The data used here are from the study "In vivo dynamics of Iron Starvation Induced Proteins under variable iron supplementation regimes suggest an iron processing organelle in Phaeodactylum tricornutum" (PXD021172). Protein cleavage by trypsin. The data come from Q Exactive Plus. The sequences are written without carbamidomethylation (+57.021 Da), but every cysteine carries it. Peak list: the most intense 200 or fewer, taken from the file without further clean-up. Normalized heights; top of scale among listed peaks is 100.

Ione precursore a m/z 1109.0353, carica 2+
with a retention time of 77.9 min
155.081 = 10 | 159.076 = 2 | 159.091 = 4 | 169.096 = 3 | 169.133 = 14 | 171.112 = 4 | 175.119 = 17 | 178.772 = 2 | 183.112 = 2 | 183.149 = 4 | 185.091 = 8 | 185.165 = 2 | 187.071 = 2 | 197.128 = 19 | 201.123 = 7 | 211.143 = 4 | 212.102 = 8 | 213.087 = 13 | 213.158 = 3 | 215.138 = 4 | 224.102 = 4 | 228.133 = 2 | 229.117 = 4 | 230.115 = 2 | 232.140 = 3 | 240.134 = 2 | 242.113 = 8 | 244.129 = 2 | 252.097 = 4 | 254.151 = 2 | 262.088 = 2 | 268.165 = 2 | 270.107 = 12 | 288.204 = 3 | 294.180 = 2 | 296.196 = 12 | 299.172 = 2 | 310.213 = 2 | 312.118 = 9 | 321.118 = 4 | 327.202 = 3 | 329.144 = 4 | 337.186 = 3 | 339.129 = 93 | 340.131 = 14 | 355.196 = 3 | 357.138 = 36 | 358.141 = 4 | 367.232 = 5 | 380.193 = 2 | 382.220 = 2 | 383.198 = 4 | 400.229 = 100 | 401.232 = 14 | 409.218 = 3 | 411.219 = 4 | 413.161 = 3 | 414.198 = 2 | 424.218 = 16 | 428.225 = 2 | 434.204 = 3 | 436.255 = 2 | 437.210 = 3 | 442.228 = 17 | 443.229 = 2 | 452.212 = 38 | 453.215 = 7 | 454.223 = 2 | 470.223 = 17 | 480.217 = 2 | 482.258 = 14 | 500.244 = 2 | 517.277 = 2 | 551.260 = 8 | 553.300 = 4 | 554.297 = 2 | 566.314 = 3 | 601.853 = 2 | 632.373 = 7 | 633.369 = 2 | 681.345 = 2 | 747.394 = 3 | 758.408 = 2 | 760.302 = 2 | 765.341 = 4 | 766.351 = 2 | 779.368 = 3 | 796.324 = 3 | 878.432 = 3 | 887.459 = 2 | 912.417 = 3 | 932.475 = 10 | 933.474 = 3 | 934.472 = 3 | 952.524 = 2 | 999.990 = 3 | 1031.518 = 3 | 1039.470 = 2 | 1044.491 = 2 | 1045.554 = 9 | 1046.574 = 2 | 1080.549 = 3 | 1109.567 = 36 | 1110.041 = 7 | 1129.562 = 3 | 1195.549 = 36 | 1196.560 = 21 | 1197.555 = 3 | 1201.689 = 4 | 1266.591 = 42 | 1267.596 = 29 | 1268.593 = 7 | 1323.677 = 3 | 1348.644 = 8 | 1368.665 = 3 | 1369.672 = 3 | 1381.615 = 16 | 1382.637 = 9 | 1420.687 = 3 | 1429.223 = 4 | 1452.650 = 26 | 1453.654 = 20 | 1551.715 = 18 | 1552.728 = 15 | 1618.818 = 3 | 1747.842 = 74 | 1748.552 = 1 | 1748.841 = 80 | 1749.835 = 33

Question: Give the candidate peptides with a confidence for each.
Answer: DPGSIPVVADAPWFYSDPQR
Probability: 0.99

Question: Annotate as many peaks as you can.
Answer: 155.08 = PG internal, 159.08 = AD-28 internal, 159.09 = Imm-W, 169.10 = AP internal, 169.13 = PV-28 internal, 171.11 = VA internal, 175.12 = y(1), 183.11 = SI-18 internal, 183.15 = IP-28 internal, 185.09 = a(2), 187.07 = AD internal, 197.13 = PV internal, 201.12 = SI internal, 211.14 = IP internal, 213.09 = b(2), 242.11 = a(3), 252.10 = b(3)-18, 270.11 = b(3), 296.20 = PVV internal, 310.21 = IPV internal, 329.14 = a(4), 339.13 = b(4)-18, 340.13 = b(4)-18 isotope, 355.20 = PGSI internal, 357.14 = b(4), 358.14 = b(4) isotope, 367.23 = PVVA internal, 382.22 = y(3)-18, 383.20 = y(3)-17, 400.23 = y(3), 401.23 = y(3) isotope, 442.23 = a(5), 443.23 = a(5) isotope, 452.21 = b(5)-18, 453.22 = b(5)-18 isotope, 454.22 = b(5)-18 2nd isotope, 470.22 = b(5), 482.26 = PVVAD internal, 553.30 = PVVADA internal, 747.39 = b(8)-18, 796.32 = PWFYSD internal, 912.42 = y(7), 1195.55 = y(9), 1196.56 = y(9) isotope, 1197.56 = y(9) 2nd isotope, 1266.59 = y(10), 1267.60 = y(10) isotope, 1268.59 = y(10) 2nd isotope, 1381.62 = y(11), 1452.65 = y(12), 1453.65 = y(12) isotope, 1551.72 = y(13), 1552.73 = y(13) isotope, 1747.84 = y(15), 1748.84 = y(15) isotope, 1749.84 = y(15) 2nd isotope